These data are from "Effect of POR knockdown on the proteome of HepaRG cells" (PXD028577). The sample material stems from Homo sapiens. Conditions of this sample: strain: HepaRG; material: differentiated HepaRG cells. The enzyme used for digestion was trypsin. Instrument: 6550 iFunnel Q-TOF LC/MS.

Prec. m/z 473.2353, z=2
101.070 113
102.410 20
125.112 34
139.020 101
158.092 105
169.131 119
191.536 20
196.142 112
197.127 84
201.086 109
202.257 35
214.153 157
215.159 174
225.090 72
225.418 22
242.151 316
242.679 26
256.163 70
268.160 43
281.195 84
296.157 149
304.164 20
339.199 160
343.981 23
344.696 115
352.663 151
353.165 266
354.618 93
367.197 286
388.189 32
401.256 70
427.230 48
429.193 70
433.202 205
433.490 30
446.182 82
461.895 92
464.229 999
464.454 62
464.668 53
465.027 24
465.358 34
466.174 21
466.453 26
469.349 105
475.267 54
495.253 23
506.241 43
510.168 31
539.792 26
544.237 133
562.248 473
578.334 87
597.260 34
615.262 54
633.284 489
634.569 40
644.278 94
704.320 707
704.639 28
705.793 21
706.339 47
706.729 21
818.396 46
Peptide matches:
  QLAAEEER (prob. 99%)
PTMs: none; Formula: C38H64N12O16; Monoisotopic mass: 944.4563 Da; Mass error: -0.3 ppm; Explained intensity: 60%; Bond coverage: 5 of 7; Precursor neutral mass: 944.456 Da
Annotation:
101.070 113 a_1
102.410 20 ?
125.112 34 ?
139.020 101 ?
158.092 105 y_1-NH3
169.131 119 ?
191.536 20 ?
196.142 112 ?
197.127 84 ?
201.086 109 internal AE
202.257 35 ?
214.153 157 a_2
215.159 174 ?
225.090 72 ?
225.418 22 ?
242.151 316 b_2
242.679 26 ?
256.163 70 ?
268.160 43 ?
281.195 84 ?
296.157 149 b_3-NH3
304.164 20 y_2
339.199 160 ?
343.981 23 ?
344.696 115 ?
352.663 151 y_6 2+
353.165 266 ?
354.618 93 ?
367.197 286 b_4-NH3
388.189 32 ?
401.256 70 ?
427.230 48 ?
429.193 70 ?
433.202 205 y_3
433.490 30 ?
446.182 82 ?
461.895 92 ?
464.229 999 prec-H2O 2+
464.454 62 ?
464.668 53 ?
465.027 24 ?
465.358 34 ?
466.174 21 ?
466.453 26 ?
469.349 105 ?
475.267 54 ?
495.253 23 b_5-H2O
506.241 43 ?
510.168 31 ?
539.792 26 ?
544.237 133 y_4-H2O
562.248 473 y_4
578.334 87 ?
597.260 34 ?
615.262 54 y_5-H2O
633.284 489 y_5
634.569 40 ?
644.278 94 ?
704.320 707 y_6
704.639 28 ?
705.793 21 ?
706.339 47 ?
706.729 21 ?
818.396 46 ?